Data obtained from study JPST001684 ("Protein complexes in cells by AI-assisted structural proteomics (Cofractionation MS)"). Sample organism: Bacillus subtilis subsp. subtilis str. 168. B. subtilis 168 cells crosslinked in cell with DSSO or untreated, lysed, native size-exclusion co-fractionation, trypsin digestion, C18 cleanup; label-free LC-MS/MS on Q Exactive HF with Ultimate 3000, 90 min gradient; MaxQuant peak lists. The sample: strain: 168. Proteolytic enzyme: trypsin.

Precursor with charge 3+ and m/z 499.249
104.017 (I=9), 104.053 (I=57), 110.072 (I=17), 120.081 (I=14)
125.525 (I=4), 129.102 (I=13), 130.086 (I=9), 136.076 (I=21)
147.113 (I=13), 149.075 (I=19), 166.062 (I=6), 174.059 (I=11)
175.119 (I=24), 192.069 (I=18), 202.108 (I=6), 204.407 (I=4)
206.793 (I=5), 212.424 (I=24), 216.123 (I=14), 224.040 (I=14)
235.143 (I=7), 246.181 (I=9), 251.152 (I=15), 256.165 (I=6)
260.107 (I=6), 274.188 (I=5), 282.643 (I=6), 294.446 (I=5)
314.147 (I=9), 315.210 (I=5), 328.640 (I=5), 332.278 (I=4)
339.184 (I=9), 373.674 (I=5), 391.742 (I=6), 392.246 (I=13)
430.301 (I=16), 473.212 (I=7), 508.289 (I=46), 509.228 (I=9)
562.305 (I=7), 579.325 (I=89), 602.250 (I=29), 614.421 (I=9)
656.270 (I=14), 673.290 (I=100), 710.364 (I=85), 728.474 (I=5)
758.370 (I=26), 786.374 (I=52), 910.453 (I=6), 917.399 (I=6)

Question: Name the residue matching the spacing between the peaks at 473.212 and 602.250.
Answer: Subtraction gives 129.038, which matches the residue mass of glutamate (E) (129.043).

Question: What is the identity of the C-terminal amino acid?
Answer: Arginine, R.

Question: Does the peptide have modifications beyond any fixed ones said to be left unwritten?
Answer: None.

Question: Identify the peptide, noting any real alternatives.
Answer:
1. GGRSDEAIMASFVR (prob. 0.99)

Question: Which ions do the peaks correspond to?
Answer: 673.290: b7; 579.325: y5; 710.364: y6; 104.053: imm M; 786.374: b8; 508.289: y4; 602.250: b6; 175.119: y1; 120.081: imm F; 656.270: b7-NH3; 562.305: y5-NH3; 473.212: b5; 274.188: y2; 328.640: b7-NH3 2+

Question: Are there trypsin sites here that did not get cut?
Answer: Uncut after R3; total 1.

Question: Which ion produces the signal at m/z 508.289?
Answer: Assignment for m/z 508.289: y4, i.e. the last 4 residues (SFVR), charge 1+.

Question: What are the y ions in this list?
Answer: y1, y2, y4, y5 and y6.

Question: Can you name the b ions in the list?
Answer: b5, b6, b7 and b8.